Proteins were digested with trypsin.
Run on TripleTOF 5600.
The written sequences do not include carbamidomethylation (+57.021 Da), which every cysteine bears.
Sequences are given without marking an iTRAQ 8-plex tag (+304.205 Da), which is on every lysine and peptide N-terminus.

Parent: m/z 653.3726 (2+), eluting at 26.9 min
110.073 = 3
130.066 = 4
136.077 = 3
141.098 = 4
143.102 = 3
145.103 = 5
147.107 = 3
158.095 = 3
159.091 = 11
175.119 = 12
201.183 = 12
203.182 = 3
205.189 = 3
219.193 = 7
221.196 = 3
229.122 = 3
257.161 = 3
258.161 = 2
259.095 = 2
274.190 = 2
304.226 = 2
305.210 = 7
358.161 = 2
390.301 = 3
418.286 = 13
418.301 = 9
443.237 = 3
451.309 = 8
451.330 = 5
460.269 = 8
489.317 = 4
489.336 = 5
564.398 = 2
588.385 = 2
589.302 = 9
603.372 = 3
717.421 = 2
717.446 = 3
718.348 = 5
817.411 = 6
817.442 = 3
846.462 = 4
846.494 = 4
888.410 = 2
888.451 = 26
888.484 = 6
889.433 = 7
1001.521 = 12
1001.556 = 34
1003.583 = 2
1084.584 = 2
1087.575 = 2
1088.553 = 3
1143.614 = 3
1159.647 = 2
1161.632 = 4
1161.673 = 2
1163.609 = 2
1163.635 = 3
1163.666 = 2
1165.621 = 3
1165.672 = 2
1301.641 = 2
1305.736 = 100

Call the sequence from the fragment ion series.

From precursor m/z 653.3726 and charge 2+, the neutral mass comes to 1304.731 Da.

The y ions, taken from the C-terminus, build up from water plus a proton (19.018):
y1 175.119: +156.101 = R
y2 274.190: +99.071 = V
y3 460.269: +186.079 = W
y4 589.302: +129.033 = E
y5 718.348: +129.046 = E
y6 817.411: +99.063 = V
y7 888.451: +71.040 = A
End of the y ladder to MH+: 417.29 = L/I with the terminal +304.21

The b-ion series, read from the N-terminus, with a start of 1.007 (one proton):
b1 418.301: +417.294 = L/I with the terminal +304.21
b2 489.336: +71.035 = A
b4 717.446: +228.110 = possibly D + L/I, or E + V, or M + P (order not shown)
b5 846.494: +129.048 = E
From the end of the b ladder to the whole peptide (MH+, less water): 441.23 = a gap, not read here

Answer: the peptide is IAVEEWVR, with calculated mass 1304.740 Da. Telling L from I takes more than these masses.

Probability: 99%
Annotation: 158.095 = y1-NH3 | 159.091 = imm. W | 175.119 = y1 | 257.161 = y2-NH3 | 274.190 = y2 | 358.161 = int(VEE) | 390.301 = a1 | 418.301 = b1 | 443.237 = y3-NH3 | 460.269 = y3 | 489.336 = b2 | 589.302 = y4 | 717.446 = b4 | 718.348 = y5 | 817.411 = y6 | 846.494 = b5 | 888.451 = y7